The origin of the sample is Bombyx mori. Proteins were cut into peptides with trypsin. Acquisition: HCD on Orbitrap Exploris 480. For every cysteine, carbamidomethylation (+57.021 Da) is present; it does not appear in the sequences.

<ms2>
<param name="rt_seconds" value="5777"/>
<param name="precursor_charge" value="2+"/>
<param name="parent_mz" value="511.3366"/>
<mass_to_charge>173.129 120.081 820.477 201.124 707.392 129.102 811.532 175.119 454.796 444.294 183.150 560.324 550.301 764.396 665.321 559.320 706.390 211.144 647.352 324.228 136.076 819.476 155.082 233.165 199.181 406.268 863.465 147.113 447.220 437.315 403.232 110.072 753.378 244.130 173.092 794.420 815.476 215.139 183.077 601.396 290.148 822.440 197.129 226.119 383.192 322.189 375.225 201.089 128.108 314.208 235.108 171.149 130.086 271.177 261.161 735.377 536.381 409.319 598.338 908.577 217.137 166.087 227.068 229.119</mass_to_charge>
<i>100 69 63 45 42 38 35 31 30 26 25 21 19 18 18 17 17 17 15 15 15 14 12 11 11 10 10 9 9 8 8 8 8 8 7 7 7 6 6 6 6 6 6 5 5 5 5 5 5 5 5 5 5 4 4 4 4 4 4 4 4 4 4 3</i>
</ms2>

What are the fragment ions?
{"y1": 147.113, "y3": 375.225, "y5": 601.396, "y7": 811.532, "y7^2+": 406.268, "y8": 908.577, "y8^2+": 454.796, "b2": 211.144, "y1-H2O": 129.102, "y1-NH3": 130.086, "a2": 183.150}

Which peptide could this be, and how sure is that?
LPPLLIVEK [confident, 99%]
Another precursor seems to contribute: EADIDKVVDFIDR (3+), giving y1 175.119, b2 201.089, y2 290.148, y3 403.232, y4 550.301, y6 764.396, y7 863.465